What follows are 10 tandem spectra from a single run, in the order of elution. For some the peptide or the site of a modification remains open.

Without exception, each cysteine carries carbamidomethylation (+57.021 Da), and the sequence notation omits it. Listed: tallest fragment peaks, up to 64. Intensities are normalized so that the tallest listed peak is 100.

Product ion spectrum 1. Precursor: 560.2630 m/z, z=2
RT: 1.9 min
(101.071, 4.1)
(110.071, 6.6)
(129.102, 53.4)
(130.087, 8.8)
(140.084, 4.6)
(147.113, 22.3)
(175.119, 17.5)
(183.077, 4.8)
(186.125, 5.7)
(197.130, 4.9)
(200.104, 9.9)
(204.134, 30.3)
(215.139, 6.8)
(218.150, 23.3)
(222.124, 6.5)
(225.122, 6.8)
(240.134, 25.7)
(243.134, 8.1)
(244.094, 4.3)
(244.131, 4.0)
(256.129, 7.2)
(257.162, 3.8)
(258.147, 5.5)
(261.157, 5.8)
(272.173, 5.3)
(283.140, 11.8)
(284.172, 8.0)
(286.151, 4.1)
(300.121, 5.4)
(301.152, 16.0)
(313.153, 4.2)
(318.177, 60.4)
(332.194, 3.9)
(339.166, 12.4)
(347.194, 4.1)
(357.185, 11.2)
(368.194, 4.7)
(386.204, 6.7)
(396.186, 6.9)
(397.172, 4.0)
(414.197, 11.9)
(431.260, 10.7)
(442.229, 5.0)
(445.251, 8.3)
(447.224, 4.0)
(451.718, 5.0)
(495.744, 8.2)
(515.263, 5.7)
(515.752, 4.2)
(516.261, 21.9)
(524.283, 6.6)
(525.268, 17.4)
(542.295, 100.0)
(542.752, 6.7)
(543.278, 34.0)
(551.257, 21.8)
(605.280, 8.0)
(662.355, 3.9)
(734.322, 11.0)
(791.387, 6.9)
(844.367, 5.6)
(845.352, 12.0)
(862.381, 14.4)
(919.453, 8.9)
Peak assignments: 129.102 = y1-H2O | 240.134 = b2-H2O | 218.150 = y2 | 147.113 = y1 | 551.257 = parent-H2O 2+ | 862.381 = y7 | 845.352 = y7-NH3 | 734.322 = y6 | 130.087 = y1-NH3 | 495.744 = y8 2+ | 605.280 = y5 | 386.204 = b3 | 844.367 = y7-H2O | 258.147 = b2 | 368.194 = b3-H2O | 101.071 = imm Q | 347.194 = y3
Match: EKQEEEEAK [near certain]

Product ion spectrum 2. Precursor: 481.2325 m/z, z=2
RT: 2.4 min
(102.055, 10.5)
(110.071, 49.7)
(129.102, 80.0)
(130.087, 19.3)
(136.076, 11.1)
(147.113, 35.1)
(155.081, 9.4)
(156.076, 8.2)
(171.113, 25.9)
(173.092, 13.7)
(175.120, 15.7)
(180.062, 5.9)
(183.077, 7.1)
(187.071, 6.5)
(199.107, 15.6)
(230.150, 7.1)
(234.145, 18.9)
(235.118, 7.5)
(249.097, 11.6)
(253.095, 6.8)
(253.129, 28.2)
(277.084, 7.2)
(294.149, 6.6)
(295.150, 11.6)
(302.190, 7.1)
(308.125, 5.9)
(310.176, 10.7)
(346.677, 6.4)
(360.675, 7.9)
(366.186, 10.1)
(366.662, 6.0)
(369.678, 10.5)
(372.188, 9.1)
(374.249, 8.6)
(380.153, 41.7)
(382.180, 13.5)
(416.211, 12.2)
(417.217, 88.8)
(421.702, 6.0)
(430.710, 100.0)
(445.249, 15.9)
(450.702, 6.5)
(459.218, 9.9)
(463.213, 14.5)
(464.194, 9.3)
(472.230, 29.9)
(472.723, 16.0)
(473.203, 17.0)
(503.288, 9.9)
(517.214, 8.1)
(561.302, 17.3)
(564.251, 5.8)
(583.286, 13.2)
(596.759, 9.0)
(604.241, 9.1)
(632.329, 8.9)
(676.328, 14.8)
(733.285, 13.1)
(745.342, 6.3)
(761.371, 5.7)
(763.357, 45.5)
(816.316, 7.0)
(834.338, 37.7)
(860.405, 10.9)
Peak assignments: 430.710 = y7 2+ | 129.102 = y1-H2O | 763.357 = y6 | 147.113 = y1 | 472.230 = parent-H2O 2+ | 171.113 = a2 | 130.087 = y1-NH3 | 561.302 = y4 | 472.723 = parent-NH3 2+ | 199.107 = b2 | 676.328 = y5 | 382.180 = y6 2+ | 860.405 = y7 | 102.055 = imm E | 745.342 = y6-H2O | 421.702 = y7-H2O 2+
Match: TPSDEREK [near certain]

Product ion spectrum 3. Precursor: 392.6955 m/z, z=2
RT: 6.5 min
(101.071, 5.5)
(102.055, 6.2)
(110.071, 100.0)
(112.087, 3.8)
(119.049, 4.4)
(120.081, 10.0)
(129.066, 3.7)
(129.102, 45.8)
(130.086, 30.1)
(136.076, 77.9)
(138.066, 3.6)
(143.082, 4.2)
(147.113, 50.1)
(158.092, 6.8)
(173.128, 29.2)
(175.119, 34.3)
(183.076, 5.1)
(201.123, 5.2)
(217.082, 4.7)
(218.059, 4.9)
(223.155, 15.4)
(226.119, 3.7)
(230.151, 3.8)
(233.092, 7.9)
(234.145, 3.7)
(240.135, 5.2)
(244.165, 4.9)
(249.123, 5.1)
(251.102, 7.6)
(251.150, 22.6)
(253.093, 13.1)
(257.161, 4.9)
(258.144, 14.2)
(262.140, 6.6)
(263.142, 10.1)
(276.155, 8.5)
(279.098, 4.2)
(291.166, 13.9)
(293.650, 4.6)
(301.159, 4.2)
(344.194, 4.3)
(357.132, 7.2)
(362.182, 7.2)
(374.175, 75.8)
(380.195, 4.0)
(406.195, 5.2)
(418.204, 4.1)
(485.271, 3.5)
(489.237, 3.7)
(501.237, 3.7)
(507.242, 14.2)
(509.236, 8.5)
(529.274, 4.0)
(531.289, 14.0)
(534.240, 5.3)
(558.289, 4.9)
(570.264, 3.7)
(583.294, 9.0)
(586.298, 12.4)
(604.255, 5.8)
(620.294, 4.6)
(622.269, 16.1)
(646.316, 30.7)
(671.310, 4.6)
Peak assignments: 147.113 = y1 | 129.102 = y1-H2O | 130.086 = y1-NH3 | 258.144 = y2-H2O | 509.236 = b6 | 276.155 = y2 | 362.182 = b5-H2O | 102.055 = imm E | 380.195 = b5 | 226.119 = b3
Match: GPAPGEEK [likely]

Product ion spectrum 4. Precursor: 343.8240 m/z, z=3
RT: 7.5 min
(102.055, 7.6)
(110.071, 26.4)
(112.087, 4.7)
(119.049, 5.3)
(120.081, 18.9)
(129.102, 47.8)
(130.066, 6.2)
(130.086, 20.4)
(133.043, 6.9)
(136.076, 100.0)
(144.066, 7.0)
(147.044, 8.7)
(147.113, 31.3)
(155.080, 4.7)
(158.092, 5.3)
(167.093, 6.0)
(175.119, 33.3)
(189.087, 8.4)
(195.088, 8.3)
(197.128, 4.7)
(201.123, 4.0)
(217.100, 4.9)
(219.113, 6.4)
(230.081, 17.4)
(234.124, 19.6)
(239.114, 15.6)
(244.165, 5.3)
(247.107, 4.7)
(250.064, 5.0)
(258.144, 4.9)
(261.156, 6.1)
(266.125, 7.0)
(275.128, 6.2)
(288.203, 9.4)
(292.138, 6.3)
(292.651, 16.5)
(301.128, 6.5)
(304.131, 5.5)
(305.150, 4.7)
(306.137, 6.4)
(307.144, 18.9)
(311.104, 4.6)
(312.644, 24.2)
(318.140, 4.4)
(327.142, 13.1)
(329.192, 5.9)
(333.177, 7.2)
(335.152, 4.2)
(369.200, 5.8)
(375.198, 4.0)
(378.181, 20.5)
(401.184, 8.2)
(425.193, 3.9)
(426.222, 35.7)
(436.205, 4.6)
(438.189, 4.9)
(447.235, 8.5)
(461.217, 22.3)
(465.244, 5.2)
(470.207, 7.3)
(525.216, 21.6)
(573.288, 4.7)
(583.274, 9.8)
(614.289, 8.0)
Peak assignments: 136.076 = imm Y | 129.102 = y1-H2O | 147.113 = y1 | 110.071 = imm H | 130.086 = y1-NH3 | 102.055 = imm E | 333.177 = y3 | 133.043 = imm C(cam) | 301.128 = b2 | 130.066 = y2-NH3 2+ | 167.093 = y3 2+ | 258.144 = y2-H2O | 438.189 = b3
Match: YHHCVGEK [very likely]

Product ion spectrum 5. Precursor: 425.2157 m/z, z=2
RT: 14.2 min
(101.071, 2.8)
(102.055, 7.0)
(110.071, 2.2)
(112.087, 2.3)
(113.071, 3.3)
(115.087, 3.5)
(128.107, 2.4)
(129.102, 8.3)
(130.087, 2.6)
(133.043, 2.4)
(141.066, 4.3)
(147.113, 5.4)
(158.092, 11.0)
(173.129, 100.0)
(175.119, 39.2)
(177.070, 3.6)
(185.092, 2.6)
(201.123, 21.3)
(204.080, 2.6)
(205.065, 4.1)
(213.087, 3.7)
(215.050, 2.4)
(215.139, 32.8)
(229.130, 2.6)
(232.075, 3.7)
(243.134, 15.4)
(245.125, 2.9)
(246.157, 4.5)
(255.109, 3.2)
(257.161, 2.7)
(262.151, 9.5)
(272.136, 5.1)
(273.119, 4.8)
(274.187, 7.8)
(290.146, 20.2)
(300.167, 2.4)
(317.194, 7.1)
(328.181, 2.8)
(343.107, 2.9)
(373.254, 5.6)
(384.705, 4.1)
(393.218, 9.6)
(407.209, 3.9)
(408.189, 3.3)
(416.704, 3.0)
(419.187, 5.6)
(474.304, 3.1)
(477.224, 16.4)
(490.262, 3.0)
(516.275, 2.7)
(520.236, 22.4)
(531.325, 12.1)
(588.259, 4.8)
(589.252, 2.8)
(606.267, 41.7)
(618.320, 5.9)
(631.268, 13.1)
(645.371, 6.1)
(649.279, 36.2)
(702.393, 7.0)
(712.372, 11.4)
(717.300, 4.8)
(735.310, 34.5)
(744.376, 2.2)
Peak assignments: 175.119 = y1 | 531.325 = y5 | 158.092 = y1-NH3 | 393.218 = parent-CH4SO 2+ | 274.187 = y2 | 702.393 = y7 | 645.371 = y6 | 373.254 = y3 | 141.066 = b2-CH4SO | 205.065 = b2 | 177.070 = a2 | 255.109 = b3-CH4SO | 474.304 = y4 | 416.704 = parent-NH3 2+ | 257.161 = y2-NH3 | 112.087 = imm R-NH3
Match: M(+15.99)GNGTVVR [near certain]

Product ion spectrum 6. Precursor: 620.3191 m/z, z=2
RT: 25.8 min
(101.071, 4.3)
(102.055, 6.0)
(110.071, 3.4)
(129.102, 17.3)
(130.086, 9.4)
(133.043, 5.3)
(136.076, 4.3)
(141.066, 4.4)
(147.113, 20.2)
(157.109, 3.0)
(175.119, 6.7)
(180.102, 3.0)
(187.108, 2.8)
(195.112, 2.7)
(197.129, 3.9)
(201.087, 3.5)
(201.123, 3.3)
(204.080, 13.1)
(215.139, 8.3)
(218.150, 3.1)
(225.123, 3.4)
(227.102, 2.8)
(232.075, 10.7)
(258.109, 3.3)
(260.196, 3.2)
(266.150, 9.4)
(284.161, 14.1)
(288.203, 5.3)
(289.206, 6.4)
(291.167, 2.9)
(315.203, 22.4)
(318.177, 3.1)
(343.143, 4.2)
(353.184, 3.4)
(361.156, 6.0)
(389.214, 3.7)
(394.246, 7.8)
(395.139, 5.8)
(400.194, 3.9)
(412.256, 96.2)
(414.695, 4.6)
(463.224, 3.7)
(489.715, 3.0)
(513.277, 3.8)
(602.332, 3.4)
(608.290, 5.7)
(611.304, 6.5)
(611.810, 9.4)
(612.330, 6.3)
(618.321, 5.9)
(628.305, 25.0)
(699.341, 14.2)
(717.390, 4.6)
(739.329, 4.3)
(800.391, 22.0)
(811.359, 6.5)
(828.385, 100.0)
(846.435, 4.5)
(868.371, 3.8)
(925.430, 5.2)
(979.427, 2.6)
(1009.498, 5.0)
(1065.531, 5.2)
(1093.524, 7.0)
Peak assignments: 828.385 = b7 | 412.256 = y4 | 628.305 = b5 | 315.203 = y3 | 800.391 = a7 | 147.113 = y1 | 129.102 = y1-H2O | 699.341 = b6 | 266.150 = int(PPA) | 611.810 = parent-NH3 2+ | 130.086 = y1-NH3 | 394.246 = y4-H2O | 1093.524 = b10 | 811.359 = b7-NH3 | 612.330 = y6 | 102.055 = imm E | 925.430 = b8 | 1065.531 = y10-H2O | 414.695 = b7 2+ | 400.194 = b3 | 513.277 = b4 | 463.224 = b8 2+ | 201.087 = int(AE) | 201.123 = y2-NH3 | 218.150 = y2 | 227.102 = int(EP) | 195.112 = int(PP)
Match: RNEIDAEPPAK [near certain]

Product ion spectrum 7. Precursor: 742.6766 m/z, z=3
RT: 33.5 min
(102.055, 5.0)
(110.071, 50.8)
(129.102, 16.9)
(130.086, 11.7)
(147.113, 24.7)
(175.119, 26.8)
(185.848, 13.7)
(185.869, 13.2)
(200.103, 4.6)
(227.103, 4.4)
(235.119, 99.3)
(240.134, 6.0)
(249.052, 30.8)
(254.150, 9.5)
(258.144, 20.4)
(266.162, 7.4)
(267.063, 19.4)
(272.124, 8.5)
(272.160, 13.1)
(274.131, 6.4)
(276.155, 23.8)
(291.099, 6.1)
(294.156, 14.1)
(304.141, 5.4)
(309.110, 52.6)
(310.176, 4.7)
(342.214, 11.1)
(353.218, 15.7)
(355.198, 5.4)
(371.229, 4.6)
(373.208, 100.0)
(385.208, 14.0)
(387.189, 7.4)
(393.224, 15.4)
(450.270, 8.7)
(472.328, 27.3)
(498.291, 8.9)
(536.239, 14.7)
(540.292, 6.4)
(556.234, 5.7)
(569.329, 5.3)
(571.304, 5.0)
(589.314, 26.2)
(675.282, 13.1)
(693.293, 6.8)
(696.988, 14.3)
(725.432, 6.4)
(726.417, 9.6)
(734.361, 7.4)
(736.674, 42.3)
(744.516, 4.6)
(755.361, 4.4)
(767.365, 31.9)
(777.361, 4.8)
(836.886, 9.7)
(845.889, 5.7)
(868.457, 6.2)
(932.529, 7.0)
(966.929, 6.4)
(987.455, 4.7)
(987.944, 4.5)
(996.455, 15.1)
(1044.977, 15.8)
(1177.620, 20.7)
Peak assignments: 235.119 = b2 | 110.071 = imm H | 736.674 = parent-H2O 3+ | 767.365 = y13 2+ | 147.113 = y1 | 276.155 = y2 | 258.144 = y2-H2O | 129.102 = y1-H2O | 1044.977 = y18 2+ | 996.455 = y17 2+ | 536.239 = y4 | 696.988 = y18 3+ | 294.156 = a3 | 675.282 = b6-H2O | 130.086 = y1-NH3 | 836.886 = b15-H2O 2+ | 387.189 = y3-H2O | 693.293 = b6 | 966.929 = b17-H2O 2+ | 845.889 = b15 2+ | 556.234 = int(PSQQD) | 304.141 = b3-H2O | 102.055 = imm E | 987.455 = y17-H2O 2+ | 987.944 = y17-NH3 2+
Match: HPSQQDTRPAEQSLDMEEK [very likely]

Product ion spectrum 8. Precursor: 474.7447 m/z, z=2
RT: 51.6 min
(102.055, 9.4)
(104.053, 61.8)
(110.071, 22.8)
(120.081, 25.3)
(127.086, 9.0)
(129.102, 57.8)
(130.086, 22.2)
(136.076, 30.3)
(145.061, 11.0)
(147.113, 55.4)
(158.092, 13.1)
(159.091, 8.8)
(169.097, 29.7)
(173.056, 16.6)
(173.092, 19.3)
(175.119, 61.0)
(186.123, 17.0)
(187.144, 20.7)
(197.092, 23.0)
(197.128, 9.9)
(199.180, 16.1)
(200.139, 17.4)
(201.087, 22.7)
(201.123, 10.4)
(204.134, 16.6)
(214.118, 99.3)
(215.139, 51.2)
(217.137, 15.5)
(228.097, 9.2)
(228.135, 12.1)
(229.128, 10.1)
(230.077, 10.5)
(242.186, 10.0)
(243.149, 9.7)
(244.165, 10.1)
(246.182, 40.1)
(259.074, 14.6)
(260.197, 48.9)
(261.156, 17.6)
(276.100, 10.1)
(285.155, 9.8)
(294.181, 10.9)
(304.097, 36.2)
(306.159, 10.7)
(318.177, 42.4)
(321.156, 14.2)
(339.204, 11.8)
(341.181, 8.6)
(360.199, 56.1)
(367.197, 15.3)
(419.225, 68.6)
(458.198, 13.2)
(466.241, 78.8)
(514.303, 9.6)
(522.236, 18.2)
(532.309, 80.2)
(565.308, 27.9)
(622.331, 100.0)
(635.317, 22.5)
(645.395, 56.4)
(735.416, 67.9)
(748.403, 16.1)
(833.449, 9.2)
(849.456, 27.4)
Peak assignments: 104.053 = imm M | 175.119 = y1 | 201.087 = b2 | 635.317 = y5 | 173.092 = a2 | 522.236 = y4 | 748.403 = y6 | 158.092 = y1-NH3 | 306.159 = y2 | 102.055 = imm E
Match: AEILSEMR [very likely]
Likely also present: VNLGVGAYR (2+, m/z 474.77): 214.118 = b2 | 466.241 = y4 | 565.308 = y5 | 622.331 = y6 | 735.416 = y7 | 849.456 = y8

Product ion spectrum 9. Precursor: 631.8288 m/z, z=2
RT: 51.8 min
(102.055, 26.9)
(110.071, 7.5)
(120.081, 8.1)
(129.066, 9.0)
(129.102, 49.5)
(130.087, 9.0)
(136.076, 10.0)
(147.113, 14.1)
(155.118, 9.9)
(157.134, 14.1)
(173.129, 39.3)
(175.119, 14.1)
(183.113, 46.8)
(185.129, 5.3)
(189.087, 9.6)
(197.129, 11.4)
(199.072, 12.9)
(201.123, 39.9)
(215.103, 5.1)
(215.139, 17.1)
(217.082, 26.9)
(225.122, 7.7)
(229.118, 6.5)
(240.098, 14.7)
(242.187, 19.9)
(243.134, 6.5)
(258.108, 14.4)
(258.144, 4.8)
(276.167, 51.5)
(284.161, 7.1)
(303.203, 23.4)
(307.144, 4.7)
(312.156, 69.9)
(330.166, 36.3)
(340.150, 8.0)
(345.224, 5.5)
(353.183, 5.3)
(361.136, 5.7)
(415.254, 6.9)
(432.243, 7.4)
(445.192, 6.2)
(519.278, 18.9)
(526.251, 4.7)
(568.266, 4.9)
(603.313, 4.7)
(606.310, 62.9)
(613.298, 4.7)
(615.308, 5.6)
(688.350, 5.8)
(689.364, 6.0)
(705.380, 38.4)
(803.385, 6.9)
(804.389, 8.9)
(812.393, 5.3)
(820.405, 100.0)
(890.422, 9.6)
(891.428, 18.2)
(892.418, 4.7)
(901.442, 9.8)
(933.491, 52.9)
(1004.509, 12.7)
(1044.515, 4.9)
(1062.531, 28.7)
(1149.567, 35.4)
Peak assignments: 820.405 = y8 | 312.156 = b3-H2O | 606.310 = y6 | 933.491 = y9 | 129.102 = y1-H2O | 183.113 = b2-H2O | 201.123 = b2 | 173.129 = a2 | 705.380 = y7 | 330.166 = b3 | 1149.567 = y11 | 1062.531 = y10 | 102.055 = imm E | 217.082 = int(SE) | 303.203 = y3 | 519.278 = y5 | 215.139 = int(EI-CO) | 147.113 = y1 | 199.072 = int(SE-H2O) | 189.087 = int(SE-CO) | 130.087 = y1-NH3 | 225.122 = int(EI-H2O) | 432.243 = y4 | 803.385 = y8-NH3 | 243.134 = int(EI) | 229.118 = int(ID) | 445.192 = int(SEID) | 688.350 = y7-NH3 | 361.136 = int(SSEG) | 215.103 = int(DV) | 1044.515 = y10-H2O
Match: LSEIDVSSEGVK [near certain]

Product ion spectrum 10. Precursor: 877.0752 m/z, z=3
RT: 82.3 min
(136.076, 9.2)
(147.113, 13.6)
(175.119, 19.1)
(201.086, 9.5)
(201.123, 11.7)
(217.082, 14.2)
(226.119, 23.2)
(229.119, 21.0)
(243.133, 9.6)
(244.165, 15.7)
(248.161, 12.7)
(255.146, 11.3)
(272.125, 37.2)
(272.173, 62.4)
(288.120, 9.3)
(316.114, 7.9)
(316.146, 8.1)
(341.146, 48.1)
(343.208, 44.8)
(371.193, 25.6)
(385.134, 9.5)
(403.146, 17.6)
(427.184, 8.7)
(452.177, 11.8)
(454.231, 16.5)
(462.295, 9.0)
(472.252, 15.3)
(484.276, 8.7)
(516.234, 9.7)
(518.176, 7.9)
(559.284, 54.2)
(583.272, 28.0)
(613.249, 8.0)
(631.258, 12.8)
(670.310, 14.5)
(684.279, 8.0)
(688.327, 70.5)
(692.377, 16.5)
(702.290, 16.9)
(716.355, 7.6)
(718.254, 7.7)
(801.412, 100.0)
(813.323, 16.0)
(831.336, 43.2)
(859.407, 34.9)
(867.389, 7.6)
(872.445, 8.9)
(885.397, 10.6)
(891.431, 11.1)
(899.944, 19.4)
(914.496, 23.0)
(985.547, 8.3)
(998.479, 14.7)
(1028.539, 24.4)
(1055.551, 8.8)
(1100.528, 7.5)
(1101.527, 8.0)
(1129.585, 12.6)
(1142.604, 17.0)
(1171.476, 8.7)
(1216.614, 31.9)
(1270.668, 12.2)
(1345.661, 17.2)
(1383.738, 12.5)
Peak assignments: 801.412 = y7 | 688.327 = y6 | 272.173 = y2 | 559.284 = y5 | 341.146 = int(PQD) | 343.208 = y3 | 831.336 = b8 | 1216.614 = y11 | 583.272 = int(PQDLE) | 1028.539 = y9 | 226.119 = int(PQ) | 914.496 = y8 | 229.119 = b2 | 899.944 = y16 2+ | 175.119 = y1 | 403.146 = int(DSEA) | 1345.661 = y12 | 702.290 = b7 | 454.231 = int(PQDL) | 813.323 = b8-H2O | 472.252 = y4 | 670.310 = y6-H2O | 217.082 = int(SE) | 631.258 = b6 | 1129.585 = y10 | 201.123 = a2 | 255.146 = y2-NH3 | 891.431 = y16-NH3 2+ | 516.234 = b5 | 243.133 = int(LE) | 201.086 = int(EA) | 288.120 = int(SEA) | 427.184 = b4-H2O | 1171.476 = b11 | 684.279 = b7-H2O | 613.249 = b6-H2O | 316.114 = int(EAD)
Match: LDSEADAEPQDLESTNLLESEAPR [near certain]
Likely also present: GDVVLQSDHVIETLTK (2+, m/z 877.47): 147.113 = y1 | 248.161 = y2 | 272.125 = b3 | 371.193 = b4 | 462.295 = y4 | 484.276 = b5 | 1142.604 = y10 | 1270.668 = y11

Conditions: The study covers Homo sapiens and Mus musculus. SDC lysis, single-step reduction/alkylation, tryptic digestion (iST); phosphopeptides enriched with TiO2 (EasyPhos); single-run LC-MS/MS without prefractionation on Q Exactive. Sample conditions: material: pancreatic islets. The protease used was trypsin. The mass spectrometer used was Q Exactive, with HCD as the fragmentation method.